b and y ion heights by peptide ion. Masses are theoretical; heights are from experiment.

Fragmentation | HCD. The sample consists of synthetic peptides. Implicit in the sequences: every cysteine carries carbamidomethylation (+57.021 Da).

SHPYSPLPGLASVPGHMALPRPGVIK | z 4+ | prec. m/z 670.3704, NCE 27
-----
147.113(10) y1
225.098(210) b2
335.153(70) b6++
391.695(20) b7++
440.222(10) b8++
458.268(110) y13+++
468.732(70) b9++
485.214(20) b4
525.274(140) b10++
543.980(30) y16+++
560.793(80) b11++
572.246(110) b5
581.675(10) y17+++
604.309(30) b12++
609.861(40) y11++
633.033(470) y19+++
638.371(30) y12++
669.299(20) b6
686.898(999) y13++
702.370(20) b14++
732.089(20) y22+++
736.432(80) y14++
766.493(60) y7
779.948(240) y15++
782.383(410) b7
815.466(240) y16++
818.794(120) y24+++
872.009(30) y17++
879.577(20) y8
900.519(80) y18++
936.457(110) b9
949.046(200) y19++
1049.542(20) b10
1054.114(30) y21++
1081.655(20) y10
1097.630(20) y22++
1207.611(10) b12
1306.679(10) b13
1372.788(30) y13
-----

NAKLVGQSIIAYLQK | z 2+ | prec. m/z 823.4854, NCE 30
-----
147.113(90) y1
275.171(170) y2
314.182(300) b3
388.255(210) y3
427.266(410) b4
512.811(40) b10++
526.335(310) b5
548.330(50) b11++
551.319(220) y4
583.356(50) b6
622.356(340) y5
711.415(50) b7
735.440(220) y6
766.464(110) y14++
798.447(40) b8
848.524(90) y7
911.531(80) b9
935.556(290) y8
1024.615(50) b10
1063.615(120) y9
1095.652(70) b11
1120.636(999) y10
1219.704(569) y11
1258.715(60) b12
1332.789(509) y12
1371.799(50) b13
-----

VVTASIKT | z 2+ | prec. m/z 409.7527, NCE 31
-----
120.066(220) y1
199.144(589) b2
248.160(809) y2
300.192(60) b3
361.245(120) y3
448.277(290) y4
519.314(230) y5
620.361(999) y6
719.430(200) y7
-----

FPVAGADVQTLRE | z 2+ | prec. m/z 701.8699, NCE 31
-----
245.128(519) b2
304.162(50) y2
344.197(250) b3
415.234(200) b4
417.246(30) y3
472.255(30) b5
518.293(80) y4
530.275(20) y10++
543.293(30) b6
579.809(20) y11++
628.343(659) b12++
646.352(110) y5
658.320(40) b7
745.420(240) y6
757.388(10) b8
860.447(200) y7
931.484(150) y8
986.494(10) b10
988.506(659) y9
1059.543(999) y10
1158.611(450) y11
1255.679(50) b12
-----

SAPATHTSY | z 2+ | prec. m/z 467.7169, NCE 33
-----
159.076(280) b2
182.081(250) y1
256.129(10) b3
269.113(240) y2
340.156(60) y6++
370.161(50) y3
388.682(999) y7++
424.201(10) y8++
507.220(110) y4
608.267(160) y5
679.305(280) y6
776.357(380) y7
-----

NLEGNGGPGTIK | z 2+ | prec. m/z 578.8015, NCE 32
-----
147.113(170) y1
228.134(500) b2
260.197(120) y2
357.177(200) b3
361.245(60) y3
418.266(30) y4
515.319(410) y5
572.340(180) y6
629.362(390) y7
743.405(220) y8
800.426(959) y9
929.469(999) y10
-----

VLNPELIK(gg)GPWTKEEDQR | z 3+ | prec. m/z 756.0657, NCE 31
-----
175.119(60) y1
213.160(450) b2
303.178(490) y2
327.203(160) b3
547.247(40) y4
594.786(40) y9++
623.297(110) y10++
676.290(100) y5
744.365(290) y11++
800.908(240) y12++
804.385(60) y6
857.450(260) y13++
905.432(90) y7
921.971(120) y14++
970.497(999) y15++
1027.519(230) y16++
1188.564(120) y9
1245.586(260) y10
1487.724(70) y11
-----

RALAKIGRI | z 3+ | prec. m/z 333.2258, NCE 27
-----
132.102(20) y1
228.146(100) b2
229.658(50) y4++
270.684(10) b5++
293.705(40) y5++
327.227(100) b6++
341.230(330) b3
345.224(999) y3
412.267(579) b4
458.309(879) y4
540.362(350) b5
586.404(110) y5
657.441(30) y6
-----

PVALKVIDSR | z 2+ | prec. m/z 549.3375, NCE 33
-----
175.119(40) y1
197.128(310) b2
262.151(999) y2
268.166(539) b3
359.216(80) y6++
377.178(40) y3
381.250(130) b4
415.758(30) y7++
451.277(170) y8++
490.262(120) y4
500.811(100) y9++
509.345(50) b5
589.330(280) y5
608.413(50) b6
717.425(260) y6
721.497(10) b7
830.509(140) y7
836.524(90) b8
901.547(290) y8
1000.615(40) y9
-----

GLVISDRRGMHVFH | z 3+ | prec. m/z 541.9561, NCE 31
-----
156.077(999) y1
171.113(50) b2
270.181(60) b3
303.145(120) y2
383.265(10) b4
402.214(10) y3
520.272(230) y8++
585.324(10) b6
611.827(160) b11++
621.301(30) y10++
661.362(240) b12++
677.844(90) y11++
727.378(130) y12++
734.896(799) b13++
-----

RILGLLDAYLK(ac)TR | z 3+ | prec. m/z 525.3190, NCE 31
-----
175.119(80) y1
223.640(10) y3++
270.192(20) b2
276.167(180) y2
277.195(10) b5++
280.182(110) y4++
333.737(40) b6++
361.713(100) y5++
383.277(60) b3
391.250(50) b7++
426.769(20) b8++
440.298(170) b4
446.272(729) y3
553.382(909) b5
559.356(999) y4
666.466(210) b6
722.420(619) y5
781.493(779) b7
793.457(260) y6
852.530(559) b8
908.484(370) y7
1015.594(210) b9
1021.568(20) y8
1128.678(20) b10
-----